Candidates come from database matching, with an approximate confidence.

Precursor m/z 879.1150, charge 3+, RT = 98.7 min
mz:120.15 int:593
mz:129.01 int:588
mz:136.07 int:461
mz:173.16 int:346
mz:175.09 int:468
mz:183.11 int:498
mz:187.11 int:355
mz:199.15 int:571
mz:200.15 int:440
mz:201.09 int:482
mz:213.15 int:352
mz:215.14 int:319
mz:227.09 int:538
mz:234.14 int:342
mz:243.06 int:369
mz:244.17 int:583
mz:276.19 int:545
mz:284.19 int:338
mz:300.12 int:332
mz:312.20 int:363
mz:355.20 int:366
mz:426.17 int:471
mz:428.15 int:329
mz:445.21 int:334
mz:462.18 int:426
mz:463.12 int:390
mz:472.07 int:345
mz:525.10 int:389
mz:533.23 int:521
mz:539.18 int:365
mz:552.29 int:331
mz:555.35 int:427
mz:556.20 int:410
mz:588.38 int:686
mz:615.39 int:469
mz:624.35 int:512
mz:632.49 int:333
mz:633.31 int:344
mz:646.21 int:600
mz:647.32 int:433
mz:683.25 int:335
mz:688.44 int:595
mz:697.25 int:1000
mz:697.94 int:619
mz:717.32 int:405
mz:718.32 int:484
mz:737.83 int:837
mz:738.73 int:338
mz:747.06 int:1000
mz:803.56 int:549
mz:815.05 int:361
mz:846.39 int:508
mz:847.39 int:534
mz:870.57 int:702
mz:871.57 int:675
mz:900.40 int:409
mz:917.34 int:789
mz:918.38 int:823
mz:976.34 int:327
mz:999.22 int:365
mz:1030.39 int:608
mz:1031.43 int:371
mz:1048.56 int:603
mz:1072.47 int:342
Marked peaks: 234.14 y2+ +SK | 462.18 y4+ +NN | 533.23 y5+ +A | 646.21 y6+ +L | 717.32 y7+ +A | 846.39 y8+ +E | 917.34 y9+ +A | 1030.39 y10+ +L | 201.09 b2+ +Q(deam)A | 428.15 b4+ +LN | 697.25 b13++ | 747.06 b14++ +V | 803.56 b15++ +L | 129.01 y1-H2O+ | 1031.43 y10+ isotope
Best hit: Q(deam)ALNNGHTVEQAEVLLAEALANNSK
Certainty: 35%
Runners-up: QALN(deam)NGHTVEQAEVLLAEALANNSK 30%; QALNN(deam)GHTVEQAEVLLAEALANNSK 30%
The peaks do not settle the modification site.
From protein: Uncharacterized protein (SPN3US_0038, G5DED1) | Observed mass: 2634.323 Da

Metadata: The sample is from Salmonella phage SPN3US. Sample details: material: cells; medium: M9CA medium with glucose. Digestion: trypsin. Mass spectrometer: Orbitrap Fusion Lumos. Fragment tolerance: 0.5 m/z.